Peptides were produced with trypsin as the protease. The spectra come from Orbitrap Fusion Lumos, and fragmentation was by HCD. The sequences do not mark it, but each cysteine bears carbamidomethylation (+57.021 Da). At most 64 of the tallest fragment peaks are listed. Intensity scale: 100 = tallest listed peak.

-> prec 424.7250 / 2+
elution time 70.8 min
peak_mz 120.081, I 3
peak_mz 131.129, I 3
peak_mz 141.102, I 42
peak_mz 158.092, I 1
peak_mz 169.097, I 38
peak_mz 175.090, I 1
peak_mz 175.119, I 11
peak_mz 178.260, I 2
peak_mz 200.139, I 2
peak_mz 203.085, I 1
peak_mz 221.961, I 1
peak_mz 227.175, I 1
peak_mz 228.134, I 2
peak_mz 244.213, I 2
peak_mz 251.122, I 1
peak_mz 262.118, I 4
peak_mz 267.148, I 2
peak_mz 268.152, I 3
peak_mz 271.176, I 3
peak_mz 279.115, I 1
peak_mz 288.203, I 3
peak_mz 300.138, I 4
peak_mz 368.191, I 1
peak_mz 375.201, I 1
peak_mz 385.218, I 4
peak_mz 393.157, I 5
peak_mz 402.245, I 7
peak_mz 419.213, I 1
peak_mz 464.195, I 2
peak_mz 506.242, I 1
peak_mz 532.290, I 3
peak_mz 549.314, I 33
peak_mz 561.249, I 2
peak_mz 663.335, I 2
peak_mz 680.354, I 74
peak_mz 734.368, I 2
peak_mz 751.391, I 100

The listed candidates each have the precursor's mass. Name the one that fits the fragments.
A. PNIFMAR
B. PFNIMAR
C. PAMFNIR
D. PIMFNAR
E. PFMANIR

Final answer: C, PAMFNIR. Totals of matched b and y ions: 2 for A, 2 for B, 9 for C, 2 for D and 5 for E.

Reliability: very high
Interpreted peaks: imm(F) (120.081), a2 (141.102), y1-17 (158.092), b2 (169.097), internal-AM-28 (175.090), y1 (175.119), internal-NI-28 (200.139), internal-AM (203.085), internal-NI (228.134), internal-MF-28 (251.122), internal-FN (262.118), y2-17 (271.176), internal-MF (279.115), y2 (288.203), b3 (300.138), internal-FNI (375.201), y3-17 (385.218), internal-MFN (393.157), y3 (402.245), internal-AMFN (464.195), internal-MFNI (506.242), y4-17 (532.290), y4 (549.314), b5 (561.249), y5 (680.354), y6-17 (734.368), y6 (751.391)